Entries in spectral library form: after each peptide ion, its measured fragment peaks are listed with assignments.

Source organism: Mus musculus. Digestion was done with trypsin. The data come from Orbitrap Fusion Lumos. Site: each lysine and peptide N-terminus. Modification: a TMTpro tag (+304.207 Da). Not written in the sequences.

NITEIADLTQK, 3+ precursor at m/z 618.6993
1) {110.07, 68}
2) {120.08, 38}
3) {136.07, 32}
4) {156.08, 23}
5) {175.12, 29}
6) {201.12, 37} "int DL-CO"
7) {215.14, 38} "int IT"
8) {229.12, 19} "int DL"
9) {230.17, 32}
10) {233.18, 28}
11) {235.12, 40}
12) {253.13, 46}
13) {300.15, 98} "int IAD"
14) {305.21, 67} "whole tag"
15) {317.20, 30}
16) {321.21, 21}
17) {323.22, 18}
18) {330.17, 20} "int DLT"
19) {332.20, 28} "y3-NH3²⁺"
20) {340.72, 19} "y3²⁺"
21) {381.72, 31}
22) {388.29, 42}
23) {401.20, 17} "int ADLT"
24) {418.30, 31}
25) {419.26, 123} "b1"
26) {445.77, 29} "y5-H2O²⁺"
27) {450.32, 20}
28) {451.32, 570} "y1"
29) {473.78, 35}
30) {504.35, 21} "a2"
31) {531.38, 25}
32) {532.34, 150} "b2"
33) {560.37, 22}
34) {561.37, 70} "y2-H2O"
35) {562.35, 149} "y2-NH3"
36) {579.38, 344} "y2"
37) {590.93, 20}
38) {607.02, 33}
39) {612.69, 29} "prec-H2O³⁺"
40) {615.38, 287} "b3-H2O"
41) {627.38, 18}
42) {633.39, 129} "b3"
43) {662.41, 22} "y3-H2O"
44) {678.83, 16}
45) {680.42, 384} "y3"
46) {702.38, 24}
47) {734.43, 24} "a4"
48) {744.42, 260} "b4-H2O"
49) {761.43, 33}
50) {762.43, 999} "b4"
51) {788.48, 59}
52) {793.51, 49} "y4"
53) {816.42, 60}
54) {839.86, 18}
55) {857.44, 27}
56) {875.51, 232} "b5"
57) {890.52, 23} "y5-H2O"
58) {908.54, 88} "y5"
59) {929.50, 31}
60) {946.55, 65} "b6"
61) {1060.58, 24}
62) {1061.58, 427} "b7"
63) {1174.65, 23} "b8"
64) {1275.71, 32} "b9"
Estimated confidence: 99%

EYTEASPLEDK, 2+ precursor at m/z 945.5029
1) {173.15, 62}
2) {230.17, 432}
3) {232.18, 71}
4) {233.18, 149}
5) {248.19, 55}
6) {305.21, 395} "whole tag"
7) {323.22, 70}
8) {376.29, 62}
9) {388.29, 120}
10) {404.28, 111}
11) {406.26, 129} "a1"
12) {434.26, 698} "b1"
13) {451.32, 999} "y1"
14) {452.28, 66}
15) {455.21, 85} "int PLED"
16) {505.33, 67}
17) {522.36, 77}
18) {552.37, 47}
19) {566.35, 346} "y2"
20) {569.32, 96} "a2"
21) {597.32, 298} "b2"
22) {670.37, 52} "a3"
23) {676.36, 119}
24) {680.35, 52} "b3-H2O"
25) {695.39, 310} "y3"
26) {698.36, 194} "b3"
27) {748.41, 277}
28) {798.47, 143}
29) {799.41, 95} "a4"
30) {808.47, 67} "y4"
31) {827.41, 676} "b4"
32) {847.48, 139}
33) {870.45, 71} "a5"
34) {881.50, 285}
35) {887.51, 67} "y5-H2O"
36) {898.44, 619} "b5"
37) {901.47, 83}
38) {904.52, 54}
39) {905.52, 991} "y5"
40) {957.48, 113} "a6"
41) {967.46, 219} "b6-H2O"
42) {978.55, 104}
43) {985.47, 756} "b6"
44) {992.55, 357} "y6"
45) {1042.55, 56}
46) {1063.59, 215} "y7"
47) {1078.63, 52}
48) {1192.63, 144} "y8"
49) {1195.61, 123} "b8"
50) {1293.68, 157} "y9"
51) {1324.65, 117} "b9"
52) {1439.68, 311} "b10"
53) {1456.73, 213} "y10"
54) {1567.75, 52}
55) {1585.78, 66}
56) {1660.83, 113}
57) {1670.91, 95}
58) {1711.83, 91}
59) {1715.86, 69}
60) {1717.86, 95}
61) {1728.86, 194}
62) {1729.85, 439}
63) {1826.03, 173}
64) {1871.98, 189}
Estimated confidence: 99%